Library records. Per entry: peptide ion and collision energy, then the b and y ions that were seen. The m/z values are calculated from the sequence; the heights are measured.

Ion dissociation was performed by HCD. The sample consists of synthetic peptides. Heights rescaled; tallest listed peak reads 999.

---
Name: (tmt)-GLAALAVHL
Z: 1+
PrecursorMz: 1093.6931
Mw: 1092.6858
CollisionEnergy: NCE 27
masses: [825.540, 726.471, 962.598, 655.434, 542.350, 471.313, 269.161, 694.425, 439.266, 623.388, 400.276, 552.350]
heights: [999, 589, 400, 280, 120, 50, 40, 40, 30, 30, 20, 20]
assignment: ["b7", "b6", "b8", "b5", "b4", "b3", "y2", "y7", "y4", "y6", "b2", "y5"]

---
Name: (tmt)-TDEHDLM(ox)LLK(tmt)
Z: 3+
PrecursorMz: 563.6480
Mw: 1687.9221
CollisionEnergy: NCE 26
masses: [544.250, 414.190, 489.360, 470.732, 602.444, 600.792, 376.276, 749.479, 446.245, 622.350, 827.373, 657.334, 712.346, 356.677, 375.243, 431.785, 575.287, 862.563, 940.457, 557.828, 977.590]
heights: [999, 692, 522, 507, 461, 415, 400, 246, 184, 123, 123, 108, 92, 77, 61, 61, 61, 61, 46, 31, 31]
assignment: ["b7(2+)", "b5(2+)", "y2", "b6(2+)", "y3", "b8(2+)", "y1", "y4", "b2", "y8(2+)", "b5", "b9(2+)", "b4", "b4(2+)", "y4(2+)", "y5(2+)", "b3", "y5", "b6", "y7(2+)", "y6"]

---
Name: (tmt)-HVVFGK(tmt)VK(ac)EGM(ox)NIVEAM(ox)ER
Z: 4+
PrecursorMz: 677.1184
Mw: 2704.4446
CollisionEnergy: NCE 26
masses: [750.345, 652.710, 615.015, 651.277, 762.969, 922.019, 698.447, 577.001, 613.395, 527.989, 791.479, 522.234, 978.561, 563.860, 466.298, 864.997, 175.119, 375.676, 977.472, 465.967, 565.366]
heights: [999, 899, 569, 480, 360, 320, 240, 220, 200, 160, 160, 130, 130, 120, 100, 90, 80, 80, 60, 50, 50]
assignment: ["y6", "b13(3+)", "b12(3+)", "y5", "b9(2+)", "b12(2+)", "b8(2+)", "b11(3+)", "b7(2+)", "b10(3+)", "b10(2+)", "y4", "b13(2+)", "b6(2+)", "b2", "b11(2+)", "y1", "y6(2+)", "y8", "b8(3+)", "b3"]

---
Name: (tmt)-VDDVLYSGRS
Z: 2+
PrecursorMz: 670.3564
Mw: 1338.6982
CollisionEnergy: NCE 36
masses: [559.292, 781.420, 771.445, 658.361, 617.835, 444.266, 896.447, 1011.474, 934.508, 329.239, 682.352, 569.268, 406.204, 1021.540, 319.172, 1078.562, 262.151]
heights: [999, 789, 736, 579, 473, 421, 368, 289, 237, 210, 158, 131, 105, 79, 53, 53, 26]
assignment: ["b3", "y7", "b5", "b4", "b9(2+)", "b2", "y8", "y9", "b6", "b1", "y6", "y5", "y4", "b7", "y3", "b8", "y2"]

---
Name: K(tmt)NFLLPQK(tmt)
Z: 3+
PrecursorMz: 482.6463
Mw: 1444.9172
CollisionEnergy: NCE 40
masses: [619.377, 472.308, 601.387, 376.276, 504.334, 732.461, 301.197, 714.471, 845.545, 310.192, 236.658]
heights: [999, 949, 949, 649, 519, 290, 280, 80, 30, 20, 10]
assignment: ["b3", "b2", "y3", "y1", "y2", "b4", "y3(2+)", "y4", "b5", "b3(2+)", "b2(2+)"]

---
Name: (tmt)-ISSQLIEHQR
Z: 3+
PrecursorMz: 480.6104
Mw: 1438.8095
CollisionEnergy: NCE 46
masses: [175.119, 430.286, 645.377, 343.254, 517.318, 440.236, 569.279, 303.178, 682.363, 758.461, 220.622, 795.447]
heights: [999, 639, 639, 629, 599, 450, 380, 230, 210, 90, 80, 50]
assignment: ["y1", "b2", "b4", "b1", "b3", "y3", "y4", "y2", "y5", "b5", "y3(2+)", "y6"]

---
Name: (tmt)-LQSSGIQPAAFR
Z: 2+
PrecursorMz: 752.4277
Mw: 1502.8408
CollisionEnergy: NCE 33
masses: [343.254, 175.119, 471.313, 943.541, 561.314, 702.398, 815.482, 1161.601, 1033.542, 558.345, 645.377, 322.187, 946.510, 689.373, 859.478, 393.224, 1329.736, 1111.631, 1182.668, 464.262, 802.457, 1040.594]
heights: [999, 659, 490, 450, 340, 320, 300, 270, 200, 180, 130, 110, 110, 100, 100, 90, 70, 60, 50, 30, 30, 10]
assignment: ["b1", "y1", "b2", "b7", "y5", "b5", "b6", "y11", "y10", "b3", "b4", "y2", "y9", "y6", "y8", "y3", "b11", "b9", "b10", "y4", "y7", "b8"]

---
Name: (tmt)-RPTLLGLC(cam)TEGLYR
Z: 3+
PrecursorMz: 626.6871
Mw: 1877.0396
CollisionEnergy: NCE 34
masses: [714.398, 175.119, 621.366, 508.288, 898.409, 434.284, 738.378, 490.826, 570.842, 770.940, 637.330, 405.774, 685.887, 1068.514, 349.232, 449.708, 852.471, 867.561, 338.182, 697.456, 386.271, 980.645, 1011.493, 292.690, 1181.598, 193.639, 810.540, 451.266]
heights: [999, 959, 939, 889, 819, 739, 739, 719, 679, 589, 509, 500, 500, 460, 270, 260, 230, 200, 170, 130, 120, 120, 120, 110, 100, 90, 90, 60]
assignment: ["b11(2+)", "y1", "b9(2+)", "y4", "y7", "b6(2+)", "y6", "b7(2+)", "b8(2+)", "b12(2+)", "y5", "b5(2+)", "b10(2+)", "y9", "b4(2+)", "y7(2+)", "b13(2+)", "b6", "y2", "b4", "b1", "b7", "y8", "b3(2+)", "y10", "b1(2+)", "b5", "y3"]

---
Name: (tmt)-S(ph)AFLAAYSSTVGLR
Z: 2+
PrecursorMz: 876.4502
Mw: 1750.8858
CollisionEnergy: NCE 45
masses: [175.119, 397.169, 345.224, 1024.542, 444.293, 953.505, 615.274, 728.358, 799.395, 632.373, 1137.626, 288.203, 870.432, 882.468, 545.341, 1284.695, 468.206, 1355.732]
heights: [999, 290, 170, 170, 160, 140, 130, 110, 110, 100, 90, 80, 80, 80, 70, 50, 40, 40]
assignment: ["y1", "b1", "y3", "y10", "y4", "y9", "b3", "b4", "b5", "y6", "y11", "y2", "b6", "y8", "y5", "y12", "b2", "y13"]

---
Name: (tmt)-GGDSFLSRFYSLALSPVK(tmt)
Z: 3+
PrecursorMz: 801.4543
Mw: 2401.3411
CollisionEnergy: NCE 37
masses: [572.397, 376.276, 459.240, 659.429, 815.925, 972.561, 780.406, 872.467, 772.513, 915.983, 525.282, 806.425, 843.550, 693.341, 723.864, 286.702, 475.344, 287.192, 1014.044, 893.457, 546.272, 1043.666, 598.817, 680.348, 956.634, 330.218, 855.511, 964.509, 798.969, 1206.729]
heights: [999, 849, 729, 599, 500, 410, 270, 250, 240, 240, 230, 230, 210, 160, 150, 130, 110, 90, 90, 80, 70, 60, 50, 50, 50, 40, 40, 40, 30, 30]
assignment: ["y3", "y1", "b3", "y4", "b13(2+)", "y15(2+)", "b12(2+)", "b14(2+)", "y5", "b15(2+)", "b8(2+)", "b6", "y6", "b5", "b11(2+)", "y3(2+)", "y2", "b1", "b17(2+)", "b7", "b4", "y8", "b9(2+)", "b10(2+)", "y7", "y4(2+)", "y13(2+)", "b16(2+)", "y12(2+)", "y9"]

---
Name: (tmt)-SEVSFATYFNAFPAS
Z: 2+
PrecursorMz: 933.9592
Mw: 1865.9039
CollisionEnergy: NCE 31
masses: [274.140, 850.451, 951.498, 1114.562, 421.208, 779.414, 1446.710, 1261.630, 1375.673, 545.313, 446.245, 1593.779]
heights: [999, 330, 320, 230, 180, 150, 140, 100, 100, 70, 60, 60]
assignment: ["y3", "b6", "b7", "b8", "y4", "b5", "b11", "b9", "b10", "b3", "b2", "b12"]